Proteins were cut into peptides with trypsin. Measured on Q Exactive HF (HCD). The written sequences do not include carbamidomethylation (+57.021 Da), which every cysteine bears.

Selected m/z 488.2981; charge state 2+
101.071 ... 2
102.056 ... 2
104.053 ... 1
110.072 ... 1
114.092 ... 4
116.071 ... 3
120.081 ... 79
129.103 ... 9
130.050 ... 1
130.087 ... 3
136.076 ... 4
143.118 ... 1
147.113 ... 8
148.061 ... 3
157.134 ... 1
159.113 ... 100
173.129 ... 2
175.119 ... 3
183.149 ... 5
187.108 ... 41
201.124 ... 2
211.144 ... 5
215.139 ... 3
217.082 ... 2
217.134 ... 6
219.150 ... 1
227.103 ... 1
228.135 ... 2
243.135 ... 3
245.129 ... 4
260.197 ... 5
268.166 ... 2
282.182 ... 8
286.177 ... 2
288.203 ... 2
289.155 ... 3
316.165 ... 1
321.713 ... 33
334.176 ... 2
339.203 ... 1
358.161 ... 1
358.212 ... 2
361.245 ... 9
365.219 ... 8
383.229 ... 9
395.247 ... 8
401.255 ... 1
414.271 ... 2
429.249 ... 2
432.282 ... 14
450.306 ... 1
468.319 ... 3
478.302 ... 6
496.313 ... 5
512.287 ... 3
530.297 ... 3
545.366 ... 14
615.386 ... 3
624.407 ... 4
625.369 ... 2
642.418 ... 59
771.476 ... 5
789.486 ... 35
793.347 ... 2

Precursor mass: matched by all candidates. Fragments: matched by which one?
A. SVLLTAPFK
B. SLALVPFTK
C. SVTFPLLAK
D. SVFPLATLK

D - SVFPLATLK. Matched b and y fragment ions: 4 for A, 2 for B, 4 for C and 11 for D.

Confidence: very high
Peak labels: 147.113 = y_1, 260.197 = y_2, 361.245 = y_3, 432.282 = y_4, 545.366 = y_5, 642.418 = y_6, 321.713 = y_6²⁺, 789.486 = y_7, 395.247 = y_7²⁺, 187.108 = b_2, 334.176 = b_3, 129.103 = y_1-H2O, 130.087 = y_1-NH3, 414.271 = y_4-H2O, 624.407 = y_6-H2O, 771.476 = y_7-H2O, 316.165 = b_3-H2O, 159.113 = a_2, 183.149 = internal PL-CO, 211.144 = internal PL, 215.139 = internal TL, 217.134 = internal FP-CO, 245.129 = internal FP, 268.166 = internal LAT-H2O, 282.182 = internal PLA, 286.177 = internal LAT, 358.212 = internal FPL, 383.229 = internal PLAT, 429.249 = internal FPLA, 496.313 = internal PLATL, 120.081 = Imm-F